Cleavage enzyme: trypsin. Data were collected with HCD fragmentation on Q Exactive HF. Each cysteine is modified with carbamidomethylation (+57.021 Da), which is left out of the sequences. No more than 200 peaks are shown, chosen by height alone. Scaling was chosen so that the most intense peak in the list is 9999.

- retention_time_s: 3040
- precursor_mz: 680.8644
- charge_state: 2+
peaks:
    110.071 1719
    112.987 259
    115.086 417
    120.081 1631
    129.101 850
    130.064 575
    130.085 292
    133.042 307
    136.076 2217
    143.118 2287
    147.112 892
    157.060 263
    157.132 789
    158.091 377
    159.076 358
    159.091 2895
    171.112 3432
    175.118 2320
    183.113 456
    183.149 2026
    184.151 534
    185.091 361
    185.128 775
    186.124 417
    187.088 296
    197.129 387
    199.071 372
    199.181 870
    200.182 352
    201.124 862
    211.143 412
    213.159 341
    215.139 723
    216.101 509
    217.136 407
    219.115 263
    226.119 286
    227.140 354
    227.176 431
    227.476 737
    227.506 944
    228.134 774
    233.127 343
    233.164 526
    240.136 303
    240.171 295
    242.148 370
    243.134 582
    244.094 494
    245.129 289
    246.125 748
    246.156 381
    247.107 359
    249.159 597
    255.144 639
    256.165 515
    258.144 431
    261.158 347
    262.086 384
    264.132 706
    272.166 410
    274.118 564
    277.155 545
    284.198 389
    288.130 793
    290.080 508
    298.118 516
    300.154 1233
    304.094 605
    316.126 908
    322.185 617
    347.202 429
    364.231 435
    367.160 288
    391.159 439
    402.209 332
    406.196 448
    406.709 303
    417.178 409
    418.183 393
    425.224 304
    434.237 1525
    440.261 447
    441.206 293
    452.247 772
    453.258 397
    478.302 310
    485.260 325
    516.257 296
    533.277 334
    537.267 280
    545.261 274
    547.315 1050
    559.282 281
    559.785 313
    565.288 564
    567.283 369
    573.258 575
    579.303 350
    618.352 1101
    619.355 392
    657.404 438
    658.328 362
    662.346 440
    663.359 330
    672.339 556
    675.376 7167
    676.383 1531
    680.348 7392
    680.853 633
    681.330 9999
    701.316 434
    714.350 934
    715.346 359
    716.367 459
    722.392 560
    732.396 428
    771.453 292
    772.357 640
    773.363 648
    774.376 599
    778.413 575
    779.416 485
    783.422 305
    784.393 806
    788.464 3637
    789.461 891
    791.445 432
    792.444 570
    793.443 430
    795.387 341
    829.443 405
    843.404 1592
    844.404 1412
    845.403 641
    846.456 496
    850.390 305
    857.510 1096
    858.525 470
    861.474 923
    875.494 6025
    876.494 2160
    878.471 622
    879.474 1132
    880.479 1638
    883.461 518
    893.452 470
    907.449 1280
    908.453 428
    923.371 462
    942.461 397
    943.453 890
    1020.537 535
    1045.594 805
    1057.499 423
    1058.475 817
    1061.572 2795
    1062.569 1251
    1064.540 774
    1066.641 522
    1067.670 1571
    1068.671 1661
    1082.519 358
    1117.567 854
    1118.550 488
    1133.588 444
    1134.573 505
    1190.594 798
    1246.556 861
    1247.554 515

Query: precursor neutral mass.
1359.714 Da, from (m/z − 1.00728) × 2.

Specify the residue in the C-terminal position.
R = arginine.

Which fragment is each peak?
143.12 = a2 | 158.09 = y1-NH3 | 159.09 = Imm-W | 171.11 = b2 | 175.12 = y1 | 240.14 = internal SLG-H2O | 242.15 = internal LGA | 246.16 = y2 | 258.14 = internal SLG | 300.15 = b3 | 347.20 = y3 | 434.24 = y4 | 547.32 = y5 | 573.26 = b5 | 618.35 = y6 | 619.36 = y6 M+1 | 672.34 = prec-NH3^2+ | 675.38 = y7 | 676.38 = y7 M+1 | 788.46 = y8 | 789.46 = y8 M+1 | 875.49 = y9 | 876.49 = y9 M+1 | 1061.57 = y10 | 1062.57 = y10 M+1 | 1190.59 = y11

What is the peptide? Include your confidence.
GLEWSLGAISTAR
Estimated confidence: high, 99%

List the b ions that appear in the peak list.
b2, b3 and b5.

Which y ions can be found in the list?
y1, y2, y3, y4, y5, y6, y7, y8, y9, y10 and y11.

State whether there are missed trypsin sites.
There are none.